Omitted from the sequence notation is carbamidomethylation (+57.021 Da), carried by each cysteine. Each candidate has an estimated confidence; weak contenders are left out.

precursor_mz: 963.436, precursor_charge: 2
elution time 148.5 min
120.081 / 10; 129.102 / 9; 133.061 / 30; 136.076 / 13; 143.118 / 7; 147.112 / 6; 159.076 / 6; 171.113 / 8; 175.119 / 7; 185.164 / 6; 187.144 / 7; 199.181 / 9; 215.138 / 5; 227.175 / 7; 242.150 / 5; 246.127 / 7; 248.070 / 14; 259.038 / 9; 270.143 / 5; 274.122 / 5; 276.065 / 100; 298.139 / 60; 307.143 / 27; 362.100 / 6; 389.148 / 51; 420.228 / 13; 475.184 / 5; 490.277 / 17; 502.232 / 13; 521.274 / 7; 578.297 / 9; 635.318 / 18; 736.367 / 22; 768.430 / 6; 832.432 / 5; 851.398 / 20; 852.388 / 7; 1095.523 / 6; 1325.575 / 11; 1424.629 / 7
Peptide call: DCILVDDMIDTGGTLCK
Match confidence: 0.99
PTMs: only the fixed ones
Chemical formula: C78H132N20O30S3
Protein match: Ribose-phosphate pyrophosphokinase (prsA, B4EVR3)
Precursor neutral mass: 1924.857 Da
What each peak is:
129.102: y1-H2O
147.112: y1
159.076: int TG
187.144: int TL-CO
199.181: int IL-CO
215.138: int TL
227.175: int IL
246.127: int CI-CO
248.070: a2
274.122: int CI
276.065: b2
307.143: y2
362.100: int DDM
389.148: b3
420.228: y3
475.184: int DDMI
502.232: b4
521.274: y4
578.297: y5
635.318: y6
736.367: y7
851.398: y8
1095.523: y10
1325.575: y12
1424.629: y13

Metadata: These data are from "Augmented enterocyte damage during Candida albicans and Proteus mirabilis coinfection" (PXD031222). Species in the dataset: Candida albicans and Proteus mirabilis HI4320. The study asks why coinfection of enterocytes with Candida albicans and Proteus mirabilis causes more host cell damage than either microbe alone. For proteomics, P. mirabilis was grown in plain cell culture medium (KBM) or in Candida-conditioned KBM (CCM) for 5 h. Bacterial pellets (proteome) and supernatants (secretome) were analysed to compare hemolysin HpmA abundance. Experimental condition: strain: HI4320; medium: KBM cell culture medium; treatment: none (unconditioned medium); time: 5 h. Digestion was done with trypsin. Instrument for these spectra: Q Exactive HF.